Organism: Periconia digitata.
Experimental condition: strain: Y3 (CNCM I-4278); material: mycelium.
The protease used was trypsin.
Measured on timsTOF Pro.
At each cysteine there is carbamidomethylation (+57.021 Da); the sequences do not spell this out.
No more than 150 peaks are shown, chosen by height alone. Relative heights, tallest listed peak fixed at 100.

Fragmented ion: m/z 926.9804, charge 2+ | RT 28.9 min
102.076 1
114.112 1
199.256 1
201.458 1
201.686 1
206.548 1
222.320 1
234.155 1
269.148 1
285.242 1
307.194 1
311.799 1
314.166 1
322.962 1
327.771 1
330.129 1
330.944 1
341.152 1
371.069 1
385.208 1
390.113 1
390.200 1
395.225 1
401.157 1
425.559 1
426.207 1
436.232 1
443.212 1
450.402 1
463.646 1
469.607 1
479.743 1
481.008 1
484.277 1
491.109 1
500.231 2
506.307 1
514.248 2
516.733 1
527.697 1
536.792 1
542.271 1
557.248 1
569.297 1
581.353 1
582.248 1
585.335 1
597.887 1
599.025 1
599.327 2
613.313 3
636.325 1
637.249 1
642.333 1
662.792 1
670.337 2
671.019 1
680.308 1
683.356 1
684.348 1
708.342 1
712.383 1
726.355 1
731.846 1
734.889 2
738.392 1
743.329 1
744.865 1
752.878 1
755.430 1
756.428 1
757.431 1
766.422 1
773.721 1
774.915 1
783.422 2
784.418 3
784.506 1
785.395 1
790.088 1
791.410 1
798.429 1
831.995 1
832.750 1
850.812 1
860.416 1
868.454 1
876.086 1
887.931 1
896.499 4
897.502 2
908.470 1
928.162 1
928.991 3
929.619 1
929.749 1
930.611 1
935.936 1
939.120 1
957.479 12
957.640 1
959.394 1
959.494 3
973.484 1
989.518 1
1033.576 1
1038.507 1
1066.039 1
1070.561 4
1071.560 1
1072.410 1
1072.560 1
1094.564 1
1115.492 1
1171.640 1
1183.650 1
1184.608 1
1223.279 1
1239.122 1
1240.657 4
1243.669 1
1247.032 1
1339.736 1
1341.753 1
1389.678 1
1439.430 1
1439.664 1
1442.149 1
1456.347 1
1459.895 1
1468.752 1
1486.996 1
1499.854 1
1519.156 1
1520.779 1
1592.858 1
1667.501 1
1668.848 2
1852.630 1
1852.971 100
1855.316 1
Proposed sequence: AIAEEVGILPSHMATVSK (prob. 90%)
Modifications: none
Formula: C81H137N21O26S
Calculated monoisotopic mass: 1851.9764 Da
Precursor mass error: -16.3 ppm
Matched intensity: 73%
Bond coverage: 10 of 17
Protein: P-type Na(+) transporter (PDIGIT_LOCUS8429, A0A9W4UGL6)
Protein positions: 658-675
Taxon: Periconia digitata
Order taken from the database: A1-I2, A3-E4, S11-H12, M13-T15, V16-K18
Fragment matches:
330.129,int(AEE)
385.208,b4
443.212,int(IAEE)
514.248,b5
613.313,b6
636.325,y6
670.337,b7
734.889,y14^2
755.430,a8
783.422,b8
860.416,y8
896.499,b9
897.502,b9 M+1
957.479,y9
1070.561,y10
1071.560,y10 M+1
1072.560,y10 M+2
1183.650,y11
1240.657,y12
1339.736,y13
1520.779,b15
1668.848,y16
1852.971,precursor